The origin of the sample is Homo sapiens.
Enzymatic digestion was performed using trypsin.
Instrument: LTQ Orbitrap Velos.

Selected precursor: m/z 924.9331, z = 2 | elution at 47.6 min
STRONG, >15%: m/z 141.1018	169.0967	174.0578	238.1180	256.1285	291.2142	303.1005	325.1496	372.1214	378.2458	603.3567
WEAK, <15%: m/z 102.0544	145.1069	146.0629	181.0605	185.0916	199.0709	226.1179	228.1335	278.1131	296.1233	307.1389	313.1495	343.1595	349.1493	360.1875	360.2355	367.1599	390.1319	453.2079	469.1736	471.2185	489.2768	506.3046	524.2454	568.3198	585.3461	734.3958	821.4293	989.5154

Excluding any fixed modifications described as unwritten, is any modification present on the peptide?
Yes, this peptide has acetylation on the N-terminus and an iTRAQ 4-plex tag on K16.

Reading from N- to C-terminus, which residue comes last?
K, lysine.

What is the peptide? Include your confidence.
(ac)-MESPASSQPASMPQSK(itraq4), 99%

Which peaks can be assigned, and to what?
{"y1 +K(itraq4)": 291.21, "y2 +S": 378.25, "y3 +Q": 506.30, "y4 +P": 603.36, "y5 +M": 734.40, "y6 +S": 821.43, "y8 +PA": 989.52, "b1 +(ac)-M": 174.06, "b2 +E": 303.10, "b3 +S": 390.13, "y2-H2O": 360.24, "y3-NH3": 489.28, "y4-H2O": 585.35, "b3-H2O": 372.12, "b4-H2O": 469.17, "a1": 146.06, "int. PA-CO": 141.10, "int. PA": 169.10, "int. SP": 185.09, "int. QP": 226.12, "int. SPA-H2O": 238.12, "int. SPA": 256.13, "int. SQP": 313.15, "int. SPAS": 343.16, "int. PASSQ": 471.22, "imm(E)": 102.05}

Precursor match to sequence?
theoretical_mz=924.9330; error=+0.1 ppm.

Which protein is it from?
Dual specificity mitogen-activated protein kinase kinase 3 (MAP2K3, P46734), residues 1 to 16.